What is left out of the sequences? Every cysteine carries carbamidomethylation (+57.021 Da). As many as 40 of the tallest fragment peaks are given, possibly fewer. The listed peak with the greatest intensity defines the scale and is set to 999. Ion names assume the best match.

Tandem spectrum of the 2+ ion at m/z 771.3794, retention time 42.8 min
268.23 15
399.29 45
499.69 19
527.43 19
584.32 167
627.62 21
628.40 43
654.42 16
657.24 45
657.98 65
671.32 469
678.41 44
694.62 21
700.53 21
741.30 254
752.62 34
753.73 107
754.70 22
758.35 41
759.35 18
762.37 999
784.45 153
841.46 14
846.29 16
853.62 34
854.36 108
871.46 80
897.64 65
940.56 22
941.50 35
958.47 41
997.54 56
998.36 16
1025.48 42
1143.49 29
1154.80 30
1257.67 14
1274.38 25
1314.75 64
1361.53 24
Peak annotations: y2 at 268.23, y3 at 399.29, y4 at 527.43, y5 at 584.32, y6 at 671.32, y7 at 784.45, y8 at 897.64, y9 at 1025.48, y10 at 1154.80, y11 at 1314.75, y11^2 at 657.98, b6 at 758.35, b7 at 871.46, b8 at 958.47, b10 at 1143.49, b12 at 1361.53, b5-NH3 at 628.40, b6-NH3 at 741.30, b7-H2O at 853.62, b7-NH3 at 854.36, b8-H2O at 940.56, b8-NH3 at 941.50, b9-H2O at 997.54, b11-NH3 at 1257.67, prec-H2O^2 at 762.37, b6 isotope at 759.35
Sequence: QVCEQLISGQMSR[Label:13C(6)] (confidence 0.99)
Mods: a heavy SILAC label on R13; Precursor mass error: +0.6 ppm; Share of listed intensity explained: 87%; Cleavages seen: 11 of 12; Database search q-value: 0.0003; Order not shown by the fragments: Q1-V2

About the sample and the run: Source species: Mus musculus. Sample conditions: strain: TtT/GF; material: cultured cells; silac mix: vehicle (light) and TGFβ (heavy); fraction: fraction 10. Proteins were cut into peptides with trypsin. Instrument: LTQ Orbitrap. Low-resolution MS/MS; allow 0.5 m/z on fragment masses.